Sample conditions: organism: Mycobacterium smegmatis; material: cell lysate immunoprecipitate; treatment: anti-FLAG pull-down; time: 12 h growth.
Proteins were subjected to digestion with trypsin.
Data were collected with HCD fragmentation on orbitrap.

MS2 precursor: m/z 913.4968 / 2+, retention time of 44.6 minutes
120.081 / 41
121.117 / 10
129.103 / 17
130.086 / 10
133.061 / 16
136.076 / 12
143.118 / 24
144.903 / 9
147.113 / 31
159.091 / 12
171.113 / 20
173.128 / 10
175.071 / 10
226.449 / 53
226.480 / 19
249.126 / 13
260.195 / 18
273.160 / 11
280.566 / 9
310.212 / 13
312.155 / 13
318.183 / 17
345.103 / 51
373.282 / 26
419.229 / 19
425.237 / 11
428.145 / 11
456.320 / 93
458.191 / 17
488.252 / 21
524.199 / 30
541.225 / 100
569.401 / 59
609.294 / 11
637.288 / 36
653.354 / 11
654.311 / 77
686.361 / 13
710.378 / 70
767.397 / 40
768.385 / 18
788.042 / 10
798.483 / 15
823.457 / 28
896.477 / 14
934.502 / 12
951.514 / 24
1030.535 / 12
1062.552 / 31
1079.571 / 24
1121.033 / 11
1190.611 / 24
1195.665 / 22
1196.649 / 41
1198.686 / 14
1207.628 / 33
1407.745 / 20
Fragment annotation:
147.113  y1 +K
260.195  y2 +I
653.354  y5 +YET
710.378  y6 +G
823.457  y7 +I
951.514  y8 +Q
1079.571  y9 +Q
1207.628  y10 +Q
1407.745  y12 +SL
171.113  b2 +AV
318.183  b3 +F
419.229  b4 +T
129.103  y1-H2O
130.086  y1-NH3
934.502  y8-NH3
1062.552  y9-NH3
1190.611  y10-NH3
488.252  b5-H2O
143.118  a2
120.081  imm F
136.076  imm Y
Likeliest peptide: AVFTSLQQQIGYETIK (90%)
Mods: none; Calculated mass: 1824.9622 Da; Observed mass: 1824.979 Da; Order taken from the database: A1-V2, S5-L6, Y12-T14